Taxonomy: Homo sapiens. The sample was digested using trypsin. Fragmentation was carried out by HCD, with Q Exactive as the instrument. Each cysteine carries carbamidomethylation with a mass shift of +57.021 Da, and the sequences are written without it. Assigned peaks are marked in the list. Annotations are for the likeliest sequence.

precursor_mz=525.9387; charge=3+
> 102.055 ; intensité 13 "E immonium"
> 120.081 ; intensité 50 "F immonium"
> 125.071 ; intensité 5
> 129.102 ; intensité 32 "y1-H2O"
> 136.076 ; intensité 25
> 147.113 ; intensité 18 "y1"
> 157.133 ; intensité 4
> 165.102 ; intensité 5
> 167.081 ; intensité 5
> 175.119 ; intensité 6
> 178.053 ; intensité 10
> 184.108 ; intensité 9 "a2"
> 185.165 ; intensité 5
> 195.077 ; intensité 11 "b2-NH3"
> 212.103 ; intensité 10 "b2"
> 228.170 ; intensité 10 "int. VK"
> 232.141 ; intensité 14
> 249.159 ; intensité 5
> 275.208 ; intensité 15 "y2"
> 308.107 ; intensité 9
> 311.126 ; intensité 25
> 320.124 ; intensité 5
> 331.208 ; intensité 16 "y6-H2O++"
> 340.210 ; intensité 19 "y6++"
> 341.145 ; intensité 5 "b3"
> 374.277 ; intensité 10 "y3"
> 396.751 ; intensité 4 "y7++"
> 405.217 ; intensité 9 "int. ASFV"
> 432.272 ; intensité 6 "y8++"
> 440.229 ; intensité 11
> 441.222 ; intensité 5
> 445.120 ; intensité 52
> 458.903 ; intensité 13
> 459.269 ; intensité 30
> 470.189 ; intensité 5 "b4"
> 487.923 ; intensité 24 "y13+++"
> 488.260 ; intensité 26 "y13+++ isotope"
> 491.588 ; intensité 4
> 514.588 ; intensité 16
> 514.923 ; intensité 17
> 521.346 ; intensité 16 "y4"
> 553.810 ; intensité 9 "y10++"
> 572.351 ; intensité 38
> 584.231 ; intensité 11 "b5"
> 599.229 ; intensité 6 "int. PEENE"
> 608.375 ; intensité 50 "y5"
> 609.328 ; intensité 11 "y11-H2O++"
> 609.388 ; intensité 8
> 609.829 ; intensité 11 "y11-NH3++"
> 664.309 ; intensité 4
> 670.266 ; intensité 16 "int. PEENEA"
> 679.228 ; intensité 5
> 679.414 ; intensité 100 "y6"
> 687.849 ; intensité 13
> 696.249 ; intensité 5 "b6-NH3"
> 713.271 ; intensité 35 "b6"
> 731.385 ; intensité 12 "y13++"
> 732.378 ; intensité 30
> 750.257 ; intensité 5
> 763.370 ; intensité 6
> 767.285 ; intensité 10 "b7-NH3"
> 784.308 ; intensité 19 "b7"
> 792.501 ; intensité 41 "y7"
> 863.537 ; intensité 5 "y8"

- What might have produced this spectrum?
  #1 NPEENEAIASFVKK | confident